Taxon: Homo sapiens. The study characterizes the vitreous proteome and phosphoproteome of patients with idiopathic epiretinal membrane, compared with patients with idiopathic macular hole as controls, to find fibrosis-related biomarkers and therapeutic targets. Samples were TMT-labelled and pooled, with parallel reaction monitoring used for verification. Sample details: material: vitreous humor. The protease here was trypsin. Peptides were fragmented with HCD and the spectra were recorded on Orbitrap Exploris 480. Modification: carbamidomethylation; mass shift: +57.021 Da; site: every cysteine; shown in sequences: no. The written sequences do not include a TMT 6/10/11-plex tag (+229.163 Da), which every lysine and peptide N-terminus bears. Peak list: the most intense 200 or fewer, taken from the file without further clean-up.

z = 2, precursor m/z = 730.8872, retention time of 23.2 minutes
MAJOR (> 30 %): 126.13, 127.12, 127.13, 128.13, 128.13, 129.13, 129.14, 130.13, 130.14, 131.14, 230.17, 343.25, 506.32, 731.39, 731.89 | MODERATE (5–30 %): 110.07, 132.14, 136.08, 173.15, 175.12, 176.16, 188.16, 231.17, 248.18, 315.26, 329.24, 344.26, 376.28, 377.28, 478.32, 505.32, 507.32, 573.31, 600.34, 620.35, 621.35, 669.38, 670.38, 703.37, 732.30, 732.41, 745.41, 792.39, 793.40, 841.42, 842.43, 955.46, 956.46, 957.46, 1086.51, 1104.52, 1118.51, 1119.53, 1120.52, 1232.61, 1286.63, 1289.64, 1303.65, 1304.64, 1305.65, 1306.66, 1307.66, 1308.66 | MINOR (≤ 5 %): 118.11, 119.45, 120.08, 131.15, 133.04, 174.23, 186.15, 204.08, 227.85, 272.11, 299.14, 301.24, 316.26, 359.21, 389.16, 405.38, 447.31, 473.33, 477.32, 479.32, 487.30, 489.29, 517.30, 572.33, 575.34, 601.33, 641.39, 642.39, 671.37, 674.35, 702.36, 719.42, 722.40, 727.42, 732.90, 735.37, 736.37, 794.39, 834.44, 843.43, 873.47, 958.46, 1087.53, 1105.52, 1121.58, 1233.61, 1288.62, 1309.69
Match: LYYGDDEK
Confidence in the match: 0.99
Calculated mass: 1459.7601 Da
Error: -0.1 ppm
Cleavages seen: 7 of 7
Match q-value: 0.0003
Protein: Complement component C8 alpha chain (C8A, P07357)
Protein positions: 197-204
Observed mass: 1459.760 Da
Residues whose order the peaks leave open: none
Peaks accounted for: 230.17: intact tag, 127.13: reporter ion, 127.12: reporter ion, 130.13: reporter ion, 130.14: reporter ion, 126.13: reporter ion, 128.13: reporter ion, 131.14: reporter ion, 129.13: reporter ion, 128.13: reporter ion, 129.14: reporter ion, 343.25: b1, 506.32: b2, 376.28: y1, 315.26: a1, 956.46: b6, 505.32: y2, 957.46: b6+i, 507.32: b2+i, 344.26: b1+i, 231.17: intact tag+i, 620.35: y3, 792.39: y5, 136.08: Y immonium, 1118.51: y7, 955.46: y6, 377.28: y1+i, 132.14: reporter ion+i, 841.42: b5, 669.38: b3, 478.32: a2, 958.46: b6+2i, 316.26: a1+i, 641.39: a3, 487.30: y2-18, 735.37: y4, 131.15: reporter ion